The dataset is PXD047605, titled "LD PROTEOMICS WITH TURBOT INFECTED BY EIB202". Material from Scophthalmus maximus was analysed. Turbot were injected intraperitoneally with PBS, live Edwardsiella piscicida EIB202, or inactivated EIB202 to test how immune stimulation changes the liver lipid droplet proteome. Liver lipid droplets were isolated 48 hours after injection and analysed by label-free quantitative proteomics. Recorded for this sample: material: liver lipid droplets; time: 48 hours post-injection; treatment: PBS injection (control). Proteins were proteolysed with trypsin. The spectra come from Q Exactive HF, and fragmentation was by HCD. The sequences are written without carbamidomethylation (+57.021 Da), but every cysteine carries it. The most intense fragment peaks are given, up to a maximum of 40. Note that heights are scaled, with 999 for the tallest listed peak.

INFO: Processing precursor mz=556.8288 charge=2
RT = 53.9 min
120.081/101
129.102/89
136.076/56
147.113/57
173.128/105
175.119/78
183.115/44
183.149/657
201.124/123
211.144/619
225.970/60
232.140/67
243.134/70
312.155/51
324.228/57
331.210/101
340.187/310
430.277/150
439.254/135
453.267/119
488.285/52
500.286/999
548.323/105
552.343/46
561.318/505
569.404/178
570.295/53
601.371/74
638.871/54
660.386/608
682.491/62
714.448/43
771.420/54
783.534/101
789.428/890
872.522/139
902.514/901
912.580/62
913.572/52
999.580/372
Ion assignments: y1 (175.12) | y2 (232.14) | y3 (331.21) | y4 (430.28) | y5 (561.32) | y6 (660.39) | y7 (789.43) | y8 (902.51) | y9^2 (500.29) | b2 (211.14) | b3 (324.23) | b4 (453.27) | b5 (552.34) | y7-H2O (771.42) | a2 (183.15) | int(LE) (243.13) | int(PLE) (340.19) | int(PLEV) (439.25) | int(PLEVM) (570.30)
Match: LPLEVMVVGR
Probability: 99%
Lower-ranked matches: -
Modifications: none; Formula: C50H89N13O13S; Mass error: +0.6 ppm; Intensity explained: 76%; Neutral mass: 1111.643 Da; Order taken from the database: none